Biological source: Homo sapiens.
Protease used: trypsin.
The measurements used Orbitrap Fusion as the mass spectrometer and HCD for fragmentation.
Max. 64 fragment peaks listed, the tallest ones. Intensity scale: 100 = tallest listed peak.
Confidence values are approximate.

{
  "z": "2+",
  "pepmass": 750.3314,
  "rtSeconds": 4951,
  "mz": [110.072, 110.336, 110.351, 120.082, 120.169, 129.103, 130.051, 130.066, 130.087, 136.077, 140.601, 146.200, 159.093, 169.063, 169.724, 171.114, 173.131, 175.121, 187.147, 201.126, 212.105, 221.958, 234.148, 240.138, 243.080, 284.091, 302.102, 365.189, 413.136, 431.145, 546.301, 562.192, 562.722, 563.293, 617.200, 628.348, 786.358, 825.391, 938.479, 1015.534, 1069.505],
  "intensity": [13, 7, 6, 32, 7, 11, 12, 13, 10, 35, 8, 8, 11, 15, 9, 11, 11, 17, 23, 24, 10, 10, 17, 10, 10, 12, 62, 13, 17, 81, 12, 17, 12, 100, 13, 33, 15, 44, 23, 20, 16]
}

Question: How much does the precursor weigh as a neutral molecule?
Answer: First m/z − 1.00728, then × 2: 1498.648 Da.

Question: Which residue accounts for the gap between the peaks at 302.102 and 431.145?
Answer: Here the gap is 129.043, a match for glutamate (E) with its residue mass of 129.043.

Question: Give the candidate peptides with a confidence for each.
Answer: {"[+42.0106]-SGDEMIFDPTMSK": "99%"}

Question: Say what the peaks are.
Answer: y5 at 563.293, b4 at 431.145, b3 at 302.102, y7 at 825.391, imm. F at 120.082, y8 at 938.479, b4-H2O at 413.136, y2 at 234.148, b5 at 562.192, b2-H2O at 169.063, y3 at 365.189, b1 at 130.051, b3-H2O at 284.091, y1-H2O at 129.103, y1-NH3 at 130.087

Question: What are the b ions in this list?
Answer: b1, b3, b4 and b5.

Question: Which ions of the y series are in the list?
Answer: y2, y3, y5, y7 and y8.

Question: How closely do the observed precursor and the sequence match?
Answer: The mass error is +10.8 ppm, as the calculated m/z is 750.3233.

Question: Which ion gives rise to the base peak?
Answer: At m/z 563.293: y5, corresponding to the last 5 residues (PTMSK), charge 1+.